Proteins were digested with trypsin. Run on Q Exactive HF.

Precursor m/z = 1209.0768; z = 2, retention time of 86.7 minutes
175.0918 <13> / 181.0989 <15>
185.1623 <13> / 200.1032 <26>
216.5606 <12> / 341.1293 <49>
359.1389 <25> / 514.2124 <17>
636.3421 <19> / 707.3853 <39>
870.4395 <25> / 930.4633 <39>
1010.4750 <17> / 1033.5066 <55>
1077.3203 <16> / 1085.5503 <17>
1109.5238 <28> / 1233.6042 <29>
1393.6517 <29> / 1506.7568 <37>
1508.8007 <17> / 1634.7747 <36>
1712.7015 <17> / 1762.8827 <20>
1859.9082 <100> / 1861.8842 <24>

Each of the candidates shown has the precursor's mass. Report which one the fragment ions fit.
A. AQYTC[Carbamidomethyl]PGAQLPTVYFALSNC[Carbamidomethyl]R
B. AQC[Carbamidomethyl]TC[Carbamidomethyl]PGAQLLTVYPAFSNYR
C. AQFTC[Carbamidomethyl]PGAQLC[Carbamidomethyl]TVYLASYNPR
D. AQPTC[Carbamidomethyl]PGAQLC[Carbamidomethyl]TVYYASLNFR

D, sequence AQPTC[Carbamidomethyl]PGAQLC[Carbamidomethyl]TVYYASLNFR. Matched b and y ions by option: 2 for A, 2 for B, 2 for C and 14 for D.

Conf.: 99%
Peak identities:
200.1032: b2
341.1293: internal PTC[Carbamidomethyl]-H2O
359.1389: internal PTC[Carbamidomethyl]
636.3421: y5
707.3853: y6
870.4395: y7
930.4633: y16++
1010.4750: y17++
1033.5066: y8
1109.5238: y19++
1233.6042: y10
1393.6517: y11
1506.7568: y12
1634.7747: y13
1762.8827: y15
1859.9082: y16